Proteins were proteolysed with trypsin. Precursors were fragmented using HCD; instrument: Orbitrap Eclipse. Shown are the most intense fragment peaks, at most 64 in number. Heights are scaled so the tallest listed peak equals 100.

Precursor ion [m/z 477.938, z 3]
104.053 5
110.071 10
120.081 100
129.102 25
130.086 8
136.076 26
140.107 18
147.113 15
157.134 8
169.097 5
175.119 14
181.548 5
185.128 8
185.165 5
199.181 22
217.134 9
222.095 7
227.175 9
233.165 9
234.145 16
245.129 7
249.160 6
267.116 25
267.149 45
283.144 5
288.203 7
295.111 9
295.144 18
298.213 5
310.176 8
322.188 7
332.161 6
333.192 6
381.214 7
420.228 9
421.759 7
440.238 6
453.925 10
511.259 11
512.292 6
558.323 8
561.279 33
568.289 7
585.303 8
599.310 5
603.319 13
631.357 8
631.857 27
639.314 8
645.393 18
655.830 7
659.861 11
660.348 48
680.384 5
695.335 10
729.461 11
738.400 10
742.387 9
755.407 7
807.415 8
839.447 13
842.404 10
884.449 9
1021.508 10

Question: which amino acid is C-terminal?
Lysine, i.e. K.

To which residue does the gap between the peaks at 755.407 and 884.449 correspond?
The observed gap, 129.042, agrees with the residue mass of glutamate (E), 129.043.

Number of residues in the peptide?
12 amino acid residues.

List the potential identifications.
  ILK[Propionyl]HEGLGAFYK (0.90)

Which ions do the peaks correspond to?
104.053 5 n/a
110.071 10 Imm-H
120.081 100 Imm-F
129.102 25 y1-H2O
130.086 8 y1-NH3
136.076 26 Imm-Y
140.107 18 n/a
147.113 15 y1
157.134 8 n/a
169.097 5 n/a
175.119 14 n/a
181.548 5 n/a
185.128 8 n/a
185.165 5 n/a
199.181 22 a2
217.134 9 n/a
222.095 7 n/a
227.175 9 b2
233.165 9 n/a
234.145 16 n/a
245.129 7 n/a
249.160 6 n/a
267.116 25 n/a
267.149 45 n/a
283.144 5 n/a
288.203 7 n/a
295.111 9 n/a
295.144 18 n/a
298.213 5 n/a
310.176 8 y2
322.188 7 n/a
332.161 6 n/a
333.192 6 n/a
381.214 7 n/a
420.228 9 n/a
421.759 7 n/a
440.238 6 n/a
453.925 10 n/a
511.259 11 y9^2+
512.292 6 n/a
558.323 8 n/a
561.279 33 n/a
568.289 7 n/a
585.303 8 y5
599.310 5 n/a
603.319 13 y10^2+
631.357 8 n/a
631.857 27 n/a
639.314 8 n/a
645.393 18 n/a
655.830 7 n/a
659.861 11 y11^2+
660.348 48 n/a
680.384 5 n/a
695.335 10 n/a
729.461 11 n/a
738.400 10 n/a
742.387 9 n/a
755.407 7 y7
807.415 8 n/a
839.447 13 n/a
842.404 10 n/a
884.449 9 y8
1021.508 10 y9